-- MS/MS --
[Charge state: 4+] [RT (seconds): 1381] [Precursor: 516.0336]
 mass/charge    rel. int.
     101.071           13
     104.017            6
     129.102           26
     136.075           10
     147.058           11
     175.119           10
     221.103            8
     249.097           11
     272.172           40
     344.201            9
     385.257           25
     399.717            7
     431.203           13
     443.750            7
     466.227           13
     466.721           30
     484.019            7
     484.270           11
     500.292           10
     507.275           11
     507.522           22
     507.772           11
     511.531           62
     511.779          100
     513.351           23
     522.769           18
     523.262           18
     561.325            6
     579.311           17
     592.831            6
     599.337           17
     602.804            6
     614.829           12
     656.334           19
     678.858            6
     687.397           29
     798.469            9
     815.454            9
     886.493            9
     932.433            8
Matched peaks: {"y1": 175.119, "y2": 272.172, "y3": 385.257, "y4": 513.351, "y5": 687.397, "y5(2+)": 344.201, "y6": 815.454, "y7": 886.493, "y7(2+)": 443.750, "y8(2+)": 500.292, "y14(3+)": 561.325, "y15(3+)": 599.337, "y16(4+)": 484.019, "y6-NH3(2+)": 399.717, "b2-NH3": 249.097, "b7-NH3(2+)": 431.203, "b8-NH3": 932.433, "b8-H2O(2+)": 466.227, "b8-NH3(2+)": 466.721, "b9-H2O(2+)": 522.769, "b9-NH3(2+)": 523.262, "b10-H2O(2+)": 579.311, "b11-H2O(2+)": 614.829, "b12-H2O(2+)": 678.858, "a1": 101.071, "prec-H2O(4+)": 511.531, "prec-NH3(4+)": 511.779, "y16(4+) iso1": 484.270}
Proposed sequence: QHNDRINAILAQC[Propionamide]KLPR (prob. 0.90)
Elemental formula: C87H149N31O25S
Monoisotopic mass: 2060.1062 Da
Cleavages seen: 11 of 16
Protein match: Lipolytic protein G-D-S-L family (Amuc_0022, B2UL80)
Protein's organism: Akkermansia muciniphila
Neutral mass: 2060.105 Da

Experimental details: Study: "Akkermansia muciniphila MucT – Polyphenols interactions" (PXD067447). Material from Akkermansia muciniphila ATCC BAA-835 was analysed. The study examines how the gut bacterium Akkermansia muciniphila MucT adapts at the proteome level to dietary proanthocyanidins, with attention to iron acquisition and xenosiderophore uptake. Cultures were grown in basal medium with cranberry PACs, grape skin PACs, urolithin A or a vehicle control, in triplicate, and harvested after 12 and 21 hours. Sample details: strain: MucT (ATCC BAA-835); material: cells; medium: basal medium; treatment: vehicle control; time: 21 h. The protease used was trypsin. Acquisition: HCD on Orbitrap Exploris 480.